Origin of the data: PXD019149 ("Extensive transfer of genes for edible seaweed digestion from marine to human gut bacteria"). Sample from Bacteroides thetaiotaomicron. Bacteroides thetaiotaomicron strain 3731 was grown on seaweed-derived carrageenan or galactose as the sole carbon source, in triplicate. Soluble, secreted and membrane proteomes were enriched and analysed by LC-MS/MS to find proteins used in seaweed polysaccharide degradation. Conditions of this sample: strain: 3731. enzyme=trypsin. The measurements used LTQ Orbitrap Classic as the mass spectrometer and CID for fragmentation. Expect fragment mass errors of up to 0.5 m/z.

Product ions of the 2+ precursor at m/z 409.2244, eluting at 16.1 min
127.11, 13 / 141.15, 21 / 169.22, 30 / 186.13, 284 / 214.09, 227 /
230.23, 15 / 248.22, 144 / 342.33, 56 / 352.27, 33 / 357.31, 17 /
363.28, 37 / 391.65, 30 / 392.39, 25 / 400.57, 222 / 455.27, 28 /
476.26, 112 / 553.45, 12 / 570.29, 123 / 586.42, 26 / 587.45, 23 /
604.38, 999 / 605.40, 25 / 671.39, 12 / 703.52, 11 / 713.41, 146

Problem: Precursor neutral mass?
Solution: In daltons, 816.434, from (m/z − 1.00728) × 2.

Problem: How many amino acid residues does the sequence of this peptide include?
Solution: Its length is 7 residues.

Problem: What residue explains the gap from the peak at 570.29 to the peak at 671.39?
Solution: Peak-to-peak difference 101.10; matches threonine (T), residue mass 101.05.

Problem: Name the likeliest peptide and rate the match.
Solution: NVQLDTK
How sure: secure, 99%
Alternatives: none found

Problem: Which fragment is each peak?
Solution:
  186.13 a_2
  214.09 b_2
  230.23 y_2-H2O
  248.22 y_2
  342.33 b_3
  352.27 y_6^2+
  363.28 y_3
  400.57 precursor-H2O^2+
  455.27 b_4
  476.26 y_4
  570.29 b_5
  586.42 y_5-H2O
  604.38 y_5
  605.40 y_5 13C
  671.39 b_6

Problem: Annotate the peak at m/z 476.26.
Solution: Assignment for m/z 476.26: y_4, i.e. the last 4 residues (LDTK), charge 1+.

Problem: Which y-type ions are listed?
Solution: y2, y3, y4, y5 and y6.